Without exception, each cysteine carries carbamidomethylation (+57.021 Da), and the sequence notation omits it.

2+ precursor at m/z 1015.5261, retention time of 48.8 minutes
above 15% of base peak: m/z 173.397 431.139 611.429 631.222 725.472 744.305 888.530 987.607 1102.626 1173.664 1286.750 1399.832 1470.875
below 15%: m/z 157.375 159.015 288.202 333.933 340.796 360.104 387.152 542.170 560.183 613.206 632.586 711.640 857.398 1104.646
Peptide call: DEDAEAILADVYNPLILR, 99%
Modifications: none
Chemical formula: C90H144N22O31
Calculated monoisotopic mass: 2029.0368 Da
Error: +0.4 ppm
Matched intensity: 82%
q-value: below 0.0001
Source protein: 1,2-epoxyphenylacetyl-CoA isomerase (paaG1, A0A0D8FU83)
Location: 84-101
Species: Ferrimicrobium acidiphilum
Specificity: one end was not made by the enzyme
Stretches of unproven order: D1-D3, P14-I16, L17-R18
Peak identities:
m/z 288.202: y2
m/z 360.104: b3
m/z 387.152: DAEA internal
m/z 431.139: b4
m/z 542.170: b5-H2O
m/z 560.183: b5
m/z 611.429: y5
m/z 613.206: b6-H2O
m/z 631.222: b6
m/z 725.472: y6
m/z 744.305: b7
m/z 857.398: b8
m/z 888.530: y7
m/z 987.607: y8
m/z 1102.626: y9
m/z 1173.664: y10
m/z 1286.750: y11
m/z 1399.832: y12
m/z 1470.875: y13

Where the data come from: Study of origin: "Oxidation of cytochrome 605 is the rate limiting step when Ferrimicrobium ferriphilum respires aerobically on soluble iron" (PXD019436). In terms of species, the sample is from Ferrimicrobium acidiphilum DSM 19497. Sample conditions: run type: fraction series; strain: DSM 19497; material: cells; fraction: basic reverse phase fraction 10. Peptides were produced with trypsin as the protease. Instrument and fragmentation method: Orbitrap Fusion, HCD.